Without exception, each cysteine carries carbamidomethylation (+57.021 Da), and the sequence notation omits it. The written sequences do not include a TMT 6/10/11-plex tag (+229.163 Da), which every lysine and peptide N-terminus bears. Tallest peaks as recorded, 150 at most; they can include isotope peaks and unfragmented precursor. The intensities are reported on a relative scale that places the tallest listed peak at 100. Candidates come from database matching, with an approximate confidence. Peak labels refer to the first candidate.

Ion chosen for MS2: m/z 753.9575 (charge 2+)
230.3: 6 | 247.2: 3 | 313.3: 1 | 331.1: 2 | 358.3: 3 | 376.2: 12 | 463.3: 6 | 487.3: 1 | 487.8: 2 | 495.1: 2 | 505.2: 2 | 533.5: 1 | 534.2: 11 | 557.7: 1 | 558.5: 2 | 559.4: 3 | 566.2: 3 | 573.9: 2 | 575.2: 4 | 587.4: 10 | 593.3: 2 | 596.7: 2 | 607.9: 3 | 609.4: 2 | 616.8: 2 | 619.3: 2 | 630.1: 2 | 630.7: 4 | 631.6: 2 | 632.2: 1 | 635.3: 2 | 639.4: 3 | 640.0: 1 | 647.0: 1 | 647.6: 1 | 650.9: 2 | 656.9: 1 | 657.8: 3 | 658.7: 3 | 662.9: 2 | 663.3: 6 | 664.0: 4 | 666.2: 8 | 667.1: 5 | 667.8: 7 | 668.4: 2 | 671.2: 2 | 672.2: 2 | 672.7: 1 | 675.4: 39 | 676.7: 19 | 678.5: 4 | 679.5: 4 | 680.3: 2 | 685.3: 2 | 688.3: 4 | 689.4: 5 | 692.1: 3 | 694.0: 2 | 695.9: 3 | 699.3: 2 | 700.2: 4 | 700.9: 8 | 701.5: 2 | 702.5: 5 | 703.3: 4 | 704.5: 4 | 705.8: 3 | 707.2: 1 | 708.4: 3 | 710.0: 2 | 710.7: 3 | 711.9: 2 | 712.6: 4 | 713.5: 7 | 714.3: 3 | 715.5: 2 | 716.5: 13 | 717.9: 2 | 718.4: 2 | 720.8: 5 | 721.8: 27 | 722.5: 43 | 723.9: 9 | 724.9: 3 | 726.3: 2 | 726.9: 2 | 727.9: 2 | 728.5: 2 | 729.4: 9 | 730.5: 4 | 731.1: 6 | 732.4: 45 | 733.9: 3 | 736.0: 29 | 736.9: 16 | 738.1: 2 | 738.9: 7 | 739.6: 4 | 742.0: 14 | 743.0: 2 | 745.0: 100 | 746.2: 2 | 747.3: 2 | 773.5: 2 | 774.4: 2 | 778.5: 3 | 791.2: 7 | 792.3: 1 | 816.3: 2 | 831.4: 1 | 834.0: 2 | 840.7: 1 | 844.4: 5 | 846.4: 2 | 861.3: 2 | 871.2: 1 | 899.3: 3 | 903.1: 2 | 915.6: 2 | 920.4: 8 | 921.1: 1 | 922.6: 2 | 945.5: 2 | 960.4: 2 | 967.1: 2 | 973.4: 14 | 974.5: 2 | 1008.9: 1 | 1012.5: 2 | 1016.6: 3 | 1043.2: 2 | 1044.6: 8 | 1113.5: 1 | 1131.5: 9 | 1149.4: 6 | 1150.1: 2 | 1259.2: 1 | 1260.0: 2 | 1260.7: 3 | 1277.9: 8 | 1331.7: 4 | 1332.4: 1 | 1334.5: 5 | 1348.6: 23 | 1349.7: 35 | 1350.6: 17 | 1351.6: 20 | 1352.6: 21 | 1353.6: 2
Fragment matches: 376.2: y1+ | 463.3: y2+ | 534.2: y3+ | 663.3: y4+ | 920.4: y6+ | 587.4: b1+ | 716.5: b2+ | 844.4: b3+ | 973.4: b4+ | 1044.6: b5+ | 1131.5: b6+ | 358.3: y1-H2O+ | 774.4: y5-NH3+ | 559.4: a1+ | 688.3: a2+ | 1016.6: a5+ | 745.0: precursor-H2O++ | 974.5: b4+ iso1
Putative peptide: KEQEASK
ID confidence: confident, 99%
Lower-ranked matches: -
Modified residues: only the fixed ones
Chemical formula: C57[13C]12H118N13[15N]3O20
Theoretical neutral mass: 1505.9022 Da
Precursor error: -1.2 ppm
Share of listed intensity explained: 24%
Backbone bonds with an ion: 6 of 6
Observed mass: 1505.900 Da

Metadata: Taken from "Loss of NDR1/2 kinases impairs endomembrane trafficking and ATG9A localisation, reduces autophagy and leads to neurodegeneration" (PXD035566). Source organism: Mus musculus. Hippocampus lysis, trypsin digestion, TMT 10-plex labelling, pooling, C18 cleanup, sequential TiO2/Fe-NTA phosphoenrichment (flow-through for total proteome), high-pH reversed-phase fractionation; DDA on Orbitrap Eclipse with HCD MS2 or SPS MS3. Conditions of this sample: strain: C57BL/6J background; material: hippocampus; time: postnatal day 20; extract: total proteome (phospho-enrichment flow-through), high-pH reversed-phase fraction; tmt mix: 5 control and 5 Ndr1/2 double knockout hippocampi; fraction: high-pH fraction 4. The enzyme used for digestion was trypsin. Instrument: Orbitrap Eclipse; fragmentation: CID. Fragment masses are of low resolution, good to about 0.5 m/z.